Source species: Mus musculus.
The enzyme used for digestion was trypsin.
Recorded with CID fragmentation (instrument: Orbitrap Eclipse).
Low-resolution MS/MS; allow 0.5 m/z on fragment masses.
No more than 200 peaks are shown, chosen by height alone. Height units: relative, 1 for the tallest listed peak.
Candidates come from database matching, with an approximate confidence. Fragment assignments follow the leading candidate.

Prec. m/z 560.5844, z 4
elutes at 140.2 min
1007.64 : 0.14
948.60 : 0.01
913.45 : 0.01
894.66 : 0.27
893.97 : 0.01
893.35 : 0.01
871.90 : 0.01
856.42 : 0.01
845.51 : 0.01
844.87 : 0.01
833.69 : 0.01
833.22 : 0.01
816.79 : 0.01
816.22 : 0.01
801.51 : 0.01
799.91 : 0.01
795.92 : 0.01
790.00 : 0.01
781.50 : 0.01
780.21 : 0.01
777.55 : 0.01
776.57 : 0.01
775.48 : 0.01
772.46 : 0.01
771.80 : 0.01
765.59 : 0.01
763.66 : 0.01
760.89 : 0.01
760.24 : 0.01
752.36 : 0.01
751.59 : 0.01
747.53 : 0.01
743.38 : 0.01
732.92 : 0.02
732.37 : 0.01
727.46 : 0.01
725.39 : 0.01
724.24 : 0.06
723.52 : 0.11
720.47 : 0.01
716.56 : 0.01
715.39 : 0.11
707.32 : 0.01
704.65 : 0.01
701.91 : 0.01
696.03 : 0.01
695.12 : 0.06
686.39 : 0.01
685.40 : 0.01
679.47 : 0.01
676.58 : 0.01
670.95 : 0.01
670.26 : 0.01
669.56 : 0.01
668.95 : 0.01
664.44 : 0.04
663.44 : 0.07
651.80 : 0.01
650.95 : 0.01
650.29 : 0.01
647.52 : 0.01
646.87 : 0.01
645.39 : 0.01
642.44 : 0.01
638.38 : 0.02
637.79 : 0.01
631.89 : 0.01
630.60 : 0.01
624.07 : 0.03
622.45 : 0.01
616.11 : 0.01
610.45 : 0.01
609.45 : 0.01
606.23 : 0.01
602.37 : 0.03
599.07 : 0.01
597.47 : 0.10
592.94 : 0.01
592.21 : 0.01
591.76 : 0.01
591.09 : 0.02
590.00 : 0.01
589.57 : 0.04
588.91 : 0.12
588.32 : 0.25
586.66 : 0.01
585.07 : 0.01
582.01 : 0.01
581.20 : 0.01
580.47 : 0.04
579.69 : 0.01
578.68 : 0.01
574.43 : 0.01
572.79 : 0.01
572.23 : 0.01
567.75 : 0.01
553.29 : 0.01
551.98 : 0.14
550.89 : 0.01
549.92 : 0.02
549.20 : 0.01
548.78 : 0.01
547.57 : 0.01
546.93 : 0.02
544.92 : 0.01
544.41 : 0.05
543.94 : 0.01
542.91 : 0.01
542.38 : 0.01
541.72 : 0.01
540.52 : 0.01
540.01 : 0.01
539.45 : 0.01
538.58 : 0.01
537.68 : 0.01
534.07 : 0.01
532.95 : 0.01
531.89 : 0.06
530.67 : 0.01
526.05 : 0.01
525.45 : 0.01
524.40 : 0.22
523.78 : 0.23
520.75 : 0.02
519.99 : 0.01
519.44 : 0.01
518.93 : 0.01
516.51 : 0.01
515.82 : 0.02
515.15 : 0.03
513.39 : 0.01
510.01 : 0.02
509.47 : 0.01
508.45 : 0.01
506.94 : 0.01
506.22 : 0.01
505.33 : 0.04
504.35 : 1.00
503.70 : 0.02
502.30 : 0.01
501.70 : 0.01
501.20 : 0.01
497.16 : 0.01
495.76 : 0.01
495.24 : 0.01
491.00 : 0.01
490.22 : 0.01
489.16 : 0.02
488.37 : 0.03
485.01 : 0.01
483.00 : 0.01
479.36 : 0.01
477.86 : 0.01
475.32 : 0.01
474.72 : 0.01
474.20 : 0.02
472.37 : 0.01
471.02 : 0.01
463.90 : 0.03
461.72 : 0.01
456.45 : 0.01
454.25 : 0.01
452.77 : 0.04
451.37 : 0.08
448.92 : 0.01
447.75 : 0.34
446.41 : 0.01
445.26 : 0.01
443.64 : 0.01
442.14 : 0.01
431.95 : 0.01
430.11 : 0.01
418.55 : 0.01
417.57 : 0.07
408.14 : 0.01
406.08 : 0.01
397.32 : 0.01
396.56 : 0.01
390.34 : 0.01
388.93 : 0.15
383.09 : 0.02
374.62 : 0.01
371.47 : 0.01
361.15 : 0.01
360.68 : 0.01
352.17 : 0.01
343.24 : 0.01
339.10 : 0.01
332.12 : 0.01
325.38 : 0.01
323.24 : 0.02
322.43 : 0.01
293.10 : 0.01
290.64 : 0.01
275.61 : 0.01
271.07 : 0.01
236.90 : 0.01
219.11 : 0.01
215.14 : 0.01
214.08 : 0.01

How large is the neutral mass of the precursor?
The expression (m/z − 1.00728) × 4 evaluates to 2238.308 Da.

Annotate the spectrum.
588.32 -> y9-H2O^2+, 523.78 -> b8^2+, 388.93 -> b5^2+, 723.52 -> y12-H2O^2+, 597.47 -> y9^2+, 451.37 -> y1, 663.44 -> b4, 531.89 -> y8-H2O^2+, 580.47 -> b9^2+, 664.44 -> b4 isotope, 624.07 -> b10^2+

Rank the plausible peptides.
[+304.2071]-SLSALGNVISALAEGTK[+304.2071]
Assignment confidence: very strong